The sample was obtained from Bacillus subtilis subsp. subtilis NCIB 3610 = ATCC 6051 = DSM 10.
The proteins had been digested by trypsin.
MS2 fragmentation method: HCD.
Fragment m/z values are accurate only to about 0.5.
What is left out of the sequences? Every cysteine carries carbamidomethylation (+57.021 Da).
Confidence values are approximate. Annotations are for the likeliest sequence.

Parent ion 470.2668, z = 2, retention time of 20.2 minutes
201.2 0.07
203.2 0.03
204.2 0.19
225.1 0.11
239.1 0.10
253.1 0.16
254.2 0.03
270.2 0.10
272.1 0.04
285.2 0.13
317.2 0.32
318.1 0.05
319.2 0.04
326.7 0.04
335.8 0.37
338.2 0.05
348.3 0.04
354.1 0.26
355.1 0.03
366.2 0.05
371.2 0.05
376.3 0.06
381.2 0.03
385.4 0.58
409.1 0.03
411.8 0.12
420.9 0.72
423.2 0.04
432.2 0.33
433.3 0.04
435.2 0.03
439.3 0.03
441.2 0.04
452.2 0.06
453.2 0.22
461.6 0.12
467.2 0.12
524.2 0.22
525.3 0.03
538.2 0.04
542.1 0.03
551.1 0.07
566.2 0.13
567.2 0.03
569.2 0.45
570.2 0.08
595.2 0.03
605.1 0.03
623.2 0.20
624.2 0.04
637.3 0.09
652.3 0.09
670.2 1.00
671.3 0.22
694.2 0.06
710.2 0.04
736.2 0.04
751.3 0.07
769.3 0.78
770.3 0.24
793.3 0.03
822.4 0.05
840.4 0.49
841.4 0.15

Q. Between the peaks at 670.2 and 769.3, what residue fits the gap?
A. A residue mass of 99.1, that of valine (V), matches the observed gap of 99.1.

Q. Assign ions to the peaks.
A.
ion	m/z
y2	204.2
b3	270.2
y5 2+	285.2
y3	317.2
y6 2+	335.8
b4	371.2
y7 2+	385.4
y8-H2O 2+	411.8
y8 2+	420.9
y4	432.2
y4 iso1	433.3
y5-H2O	551.1
y5	569.2
y5 iso1	570.2
b6-H2O	605.1
b6	623.2
b6 iso1	624.2
y6-H2O	652.3
y6	670.2
y6 iso1	671.3
b7	736.2
y7-H2O	751.3
y7	769.3
y7 iso1	770.3
b8	793.3
y8-H2O	822.4
y8	840.4
y8 iso1	841.4

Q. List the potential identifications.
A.
#1 VAVTHDLGK 99%

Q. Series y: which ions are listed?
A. y2, y3, y4, y5, y6, y7 and y8.

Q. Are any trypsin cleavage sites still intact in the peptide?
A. No site was missed.

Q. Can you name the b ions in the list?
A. b3, b4, b6, b7 and b8.

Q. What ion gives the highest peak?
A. m/z 670.2 = y6; the last 6 residues (THDLGK), charge 1+.